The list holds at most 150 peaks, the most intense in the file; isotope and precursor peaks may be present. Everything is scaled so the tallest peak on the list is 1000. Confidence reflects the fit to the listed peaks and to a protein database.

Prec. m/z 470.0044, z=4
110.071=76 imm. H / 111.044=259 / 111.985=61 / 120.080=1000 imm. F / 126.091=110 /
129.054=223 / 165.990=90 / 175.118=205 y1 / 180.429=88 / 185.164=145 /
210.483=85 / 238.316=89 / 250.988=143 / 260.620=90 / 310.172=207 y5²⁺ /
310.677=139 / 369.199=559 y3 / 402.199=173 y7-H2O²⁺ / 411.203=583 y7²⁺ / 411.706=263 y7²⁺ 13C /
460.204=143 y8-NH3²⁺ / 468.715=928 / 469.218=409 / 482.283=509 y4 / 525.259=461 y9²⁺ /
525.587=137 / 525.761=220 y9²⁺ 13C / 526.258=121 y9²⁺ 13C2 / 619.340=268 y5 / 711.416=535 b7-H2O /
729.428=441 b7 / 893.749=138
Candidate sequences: {"(ac)-LKGLGAFVIDSDHLGHR": 0.90}
Modified residues: acetylation on the N-terminus; Molecular formula: C84H133N25O24; Theoretical neutral mass: 1875.9955 Da; Error: -3.7 ppm; Matched intensity: 65%; Backbone bonds with an ion: 7 of 16; Taxon: Homo sapiens; Neutral mass: 1875.988 Da

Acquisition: Taxonomy: Homo sapiens. Proteins were proteolysed with trypsin. Fragmentation mode: HCD.